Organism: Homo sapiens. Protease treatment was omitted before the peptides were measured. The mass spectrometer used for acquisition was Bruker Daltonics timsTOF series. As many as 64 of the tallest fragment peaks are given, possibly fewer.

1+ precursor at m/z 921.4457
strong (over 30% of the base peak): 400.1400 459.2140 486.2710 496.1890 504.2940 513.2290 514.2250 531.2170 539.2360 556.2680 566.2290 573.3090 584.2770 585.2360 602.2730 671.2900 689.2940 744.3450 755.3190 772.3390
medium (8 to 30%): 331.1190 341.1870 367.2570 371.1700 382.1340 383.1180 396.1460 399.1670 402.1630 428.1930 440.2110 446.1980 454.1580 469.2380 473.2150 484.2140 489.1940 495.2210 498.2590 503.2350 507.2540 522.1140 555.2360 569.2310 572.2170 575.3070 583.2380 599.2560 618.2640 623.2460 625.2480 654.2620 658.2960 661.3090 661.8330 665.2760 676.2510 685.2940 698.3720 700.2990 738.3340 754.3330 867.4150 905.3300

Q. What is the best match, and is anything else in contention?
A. NESSLASTL
Confidence in the match: confident
Competing matches: none close

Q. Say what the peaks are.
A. y5 (504.29), b3 (331.12), b6 (602.27), b7 (689.29), y6-H2O (573.31), b4-H2O (400.14), b5-H2O (513.23), b5-NH3 (514.23), b6-H2O (584.28), b6-NH3 (585.24), b7-H2O (671.29), b8-H2O (772.34), a7 (661.31)

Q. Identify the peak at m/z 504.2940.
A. Peak m/z 504.2940 -> y5: the last 5 residues (LASTL), charge 1+.

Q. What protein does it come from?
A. Vacuolar ATPase assembly integral membrane protein VMA21 (VMA21, Q3ZAQ7), residues 19 to 27.